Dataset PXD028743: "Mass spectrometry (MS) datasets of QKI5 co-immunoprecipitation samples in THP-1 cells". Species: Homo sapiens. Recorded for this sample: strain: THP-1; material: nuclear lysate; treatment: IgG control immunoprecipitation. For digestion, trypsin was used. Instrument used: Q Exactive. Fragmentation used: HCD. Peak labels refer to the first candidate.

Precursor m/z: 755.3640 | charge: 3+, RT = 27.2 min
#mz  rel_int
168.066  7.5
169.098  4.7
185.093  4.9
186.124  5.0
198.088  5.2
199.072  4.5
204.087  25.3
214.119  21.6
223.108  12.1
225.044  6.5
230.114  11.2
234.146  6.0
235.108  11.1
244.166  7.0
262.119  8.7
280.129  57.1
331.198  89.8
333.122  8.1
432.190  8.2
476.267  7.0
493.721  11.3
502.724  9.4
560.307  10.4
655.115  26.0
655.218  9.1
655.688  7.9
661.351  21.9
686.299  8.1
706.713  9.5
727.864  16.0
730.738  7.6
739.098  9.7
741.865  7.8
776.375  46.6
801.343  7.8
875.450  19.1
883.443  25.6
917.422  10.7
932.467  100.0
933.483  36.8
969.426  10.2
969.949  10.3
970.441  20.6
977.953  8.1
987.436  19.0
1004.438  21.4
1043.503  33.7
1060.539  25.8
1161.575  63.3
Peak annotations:
185.093 PS internal
186.124 a2
214.119 b2
230.114 TQ internal
234.146 y2
331.198 y3
333.122 NW[Dioxidation] internal
432.190 b3
493.721 b9-H2O^2+
502.724 b9^2+
560.307 y5
661.351 y6
776.375 y7
875.450 y8
917.422 b8
932.467 y9
987.436 b9-NH3
1004.438 b9
1043.503 y10-NH3
1060.539 y10
1161.575 y11
Likeliest peptide: VNW[Dioxidation]KADGNSVTQGVDTTQPSK
Probability correct: 90%
Elemental formula: C94H150N28O37 | Precursor error: -0.7 ppm | Intensity explained: 59% | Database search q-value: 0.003 | Observed mass: 2263.070 Da | Stretches of unproven order: V1-N2, K4-N8, T17-Q18, S20-K21